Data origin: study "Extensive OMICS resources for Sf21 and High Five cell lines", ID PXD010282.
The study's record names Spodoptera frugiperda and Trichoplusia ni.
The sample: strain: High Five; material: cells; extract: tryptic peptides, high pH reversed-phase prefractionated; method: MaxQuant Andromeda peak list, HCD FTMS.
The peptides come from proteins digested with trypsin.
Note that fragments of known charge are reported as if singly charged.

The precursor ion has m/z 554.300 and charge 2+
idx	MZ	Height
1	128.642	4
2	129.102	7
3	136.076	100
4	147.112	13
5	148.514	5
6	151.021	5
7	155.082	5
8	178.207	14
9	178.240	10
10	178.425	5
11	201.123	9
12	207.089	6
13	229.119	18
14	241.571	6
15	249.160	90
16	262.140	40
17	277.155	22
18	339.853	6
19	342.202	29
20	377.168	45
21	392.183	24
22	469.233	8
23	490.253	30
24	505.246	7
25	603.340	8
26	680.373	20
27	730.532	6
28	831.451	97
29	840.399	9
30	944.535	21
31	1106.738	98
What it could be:
1) YLDLILN[Deamidated]DK (0.99)
Modifications: deamidation on N7 | Formula: C51H82N10O17 | Calculated monoisotopic mass: 1106.5859 Da | Intensity explained: 72% | Cleavages seen: 8 of 8 | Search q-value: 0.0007 | From protein: Lysine--tRNA ligase (LOC113493447, A0A7E5VG71) | Location: 232-240 | Species: Trichoplusia ni
Labelled peaks: 147.11 is y1, 262.14 is y2, 377.17 is y3, 490.25 is y4, 603.34 is y5, 831.45 is y7, 944.54 is y8, 277.16 is b2, 392.18 is b3, 129.10 is y1-18, 249.16 is a2, 201.12 is internal LD-28, 229.12 is internal LD, 342.20 is internal LDL, 136.08 is Y immonium